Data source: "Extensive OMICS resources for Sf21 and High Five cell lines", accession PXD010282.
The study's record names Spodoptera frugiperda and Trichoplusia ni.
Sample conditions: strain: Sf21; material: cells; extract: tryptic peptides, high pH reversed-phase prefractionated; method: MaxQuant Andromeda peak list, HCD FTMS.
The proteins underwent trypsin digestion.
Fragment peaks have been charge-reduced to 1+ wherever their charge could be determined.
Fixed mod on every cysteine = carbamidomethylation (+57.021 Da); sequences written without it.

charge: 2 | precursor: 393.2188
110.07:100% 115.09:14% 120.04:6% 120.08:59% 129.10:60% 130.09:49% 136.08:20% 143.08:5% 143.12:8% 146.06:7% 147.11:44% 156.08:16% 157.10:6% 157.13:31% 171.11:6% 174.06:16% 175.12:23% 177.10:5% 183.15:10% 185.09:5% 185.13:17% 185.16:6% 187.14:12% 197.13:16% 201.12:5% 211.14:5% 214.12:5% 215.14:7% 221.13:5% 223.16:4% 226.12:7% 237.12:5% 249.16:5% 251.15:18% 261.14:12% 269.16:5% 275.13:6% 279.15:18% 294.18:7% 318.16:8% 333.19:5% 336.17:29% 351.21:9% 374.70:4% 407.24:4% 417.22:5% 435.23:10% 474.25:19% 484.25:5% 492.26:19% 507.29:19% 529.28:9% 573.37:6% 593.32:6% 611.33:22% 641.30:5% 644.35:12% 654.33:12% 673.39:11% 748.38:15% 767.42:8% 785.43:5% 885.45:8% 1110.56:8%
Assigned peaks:
- 147.11: y1 +K
- 294.18: y2 +F
- 351.21: y3 +G
- 507.29: y5 +GV
- 644.35: y6 +H
- 279.15: b2 +(fo)-LH
- 336.17: b3 +G
- 435.23: b4 +V
- 492.26: b5 +G
- 129.10: y1-H2O
- 130.09: y1-NH3
- 333.19: y3-H2O
- 261.14: b2-H2O
- 318.16: b3-H2O
- 417.22: b4-H2O
- 474.25: b5-H2O
- 251.15: a2
- 407.24: a4
- 785.43: p
- 157.10: int. GV
- 214.12: int. GVG
- 110.07: H immonium
- 120.08: F immonium
Proposed peptides: {"(fo)-LHGVGFK": 0.85}
Modified residues: formylation on the N-terminus; Calculated monoisotopic mass: 784.4232 Da; Cleavages seen: 6 of 6; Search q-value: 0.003; Measured neutral mass: 784.423 Da; Residues whose order the peaks leave open: none